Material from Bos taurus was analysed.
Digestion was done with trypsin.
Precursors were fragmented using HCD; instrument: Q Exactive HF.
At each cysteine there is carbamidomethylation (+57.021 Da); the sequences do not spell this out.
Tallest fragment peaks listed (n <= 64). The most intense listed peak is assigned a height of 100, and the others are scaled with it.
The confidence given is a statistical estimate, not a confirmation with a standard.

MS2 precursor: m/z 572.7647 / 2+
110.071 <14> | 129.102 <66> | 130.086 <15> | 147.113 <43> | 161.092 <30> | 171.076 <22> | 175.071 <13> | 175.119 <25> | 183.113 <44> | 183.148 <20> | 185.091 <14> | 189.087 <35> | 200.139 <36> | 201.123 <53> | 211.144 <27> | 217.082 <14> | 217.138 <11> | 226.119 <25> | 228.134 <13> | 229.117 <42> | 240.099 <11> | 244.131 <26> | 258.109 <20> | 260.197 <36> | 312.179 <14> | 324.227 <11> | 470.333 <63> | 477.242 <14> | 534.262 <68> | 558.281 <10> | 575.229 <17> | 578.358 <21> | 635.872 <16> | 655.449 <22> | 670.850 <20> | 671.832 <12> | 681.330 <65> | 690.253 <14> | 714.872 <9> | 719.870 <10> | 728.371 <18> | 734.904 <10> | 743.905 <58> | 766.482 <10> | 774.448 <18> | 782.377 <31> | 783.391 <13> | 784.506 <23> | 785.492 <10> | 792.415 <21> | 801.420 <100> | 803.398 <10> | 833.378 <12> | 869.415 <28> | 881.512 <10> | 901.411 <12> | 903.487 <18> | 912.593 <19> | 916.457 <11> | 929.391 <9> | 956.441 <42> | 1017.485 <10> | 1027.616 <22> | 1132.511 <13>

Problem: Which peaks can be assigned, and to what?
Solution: 161.092 [a2], 171.076 [b2-H2O], 175.119 [y1], 189.087 [b2], 258.109 [b3-H2O], 477.242 [y5], 534.262 [y6], 681.330 [y7], 782.377 [y8], 869.415 [y9], 956.441 [y10]

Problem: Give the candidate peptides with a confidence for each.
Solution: TSSSTFGGGSTR
Confidence: 0.99